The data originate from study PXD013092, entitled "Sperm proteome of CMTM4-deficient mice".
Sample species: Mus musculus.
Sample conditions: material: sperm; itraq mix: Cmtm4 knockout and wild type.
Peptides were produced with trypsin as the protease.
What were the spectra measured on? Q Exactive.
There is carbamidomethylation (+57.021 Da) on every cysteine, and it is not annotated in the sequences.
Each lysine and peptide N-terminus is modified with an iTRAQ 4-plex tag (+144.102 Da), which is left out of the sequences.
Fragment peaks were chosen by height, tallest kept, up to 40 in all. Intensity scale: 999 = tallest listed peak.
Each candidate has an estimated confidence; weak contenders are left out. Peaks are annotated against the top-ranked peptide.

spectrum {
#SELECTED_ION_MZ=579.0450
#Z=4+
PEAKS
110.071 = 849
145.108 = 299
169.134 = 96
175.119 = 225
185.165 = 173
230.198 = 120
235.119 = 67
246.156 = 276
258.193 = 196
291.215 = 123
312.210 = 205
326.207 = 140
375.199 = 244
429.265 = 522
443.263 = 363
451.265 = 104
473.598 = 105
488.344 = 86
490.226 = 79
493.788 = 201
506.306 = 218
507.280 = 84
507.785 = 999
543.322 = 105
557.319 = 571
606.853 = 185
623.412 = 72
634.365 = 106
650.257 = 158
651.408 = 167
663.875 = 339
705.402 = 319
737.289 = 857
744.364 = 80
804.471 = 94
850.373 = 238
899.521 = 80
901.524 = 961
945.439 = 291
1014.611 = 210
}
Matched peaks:
y1 175.119
y2 246.156
y3 375.199
y4 490.226
y5 650.257
y6 737.289
y7 850.373
b2 488.344
b3 651.408
b3++ 326.207
b5++ 443.263
b6++ 507.785
b7++ 557.319
b8++ 606.853
b9++ 663.875
a3 623.412
int PH 235.119
H immonium 110.071
intact tag 145.108
Sequences that fit:
  AKYPHEVVNHLSCDEAR (99%)
Mods: only the fixed ones | Calculated mass: 2312.1575 Da | Error: -2.9 ppm | Share of listed intensity explained: 59% | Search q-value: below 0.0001 | From protein: Sperm acrosome-associated protein 9 (Spaca9, Q7TPM5) | Location: 115-131 | Protein's organism: Mus musculus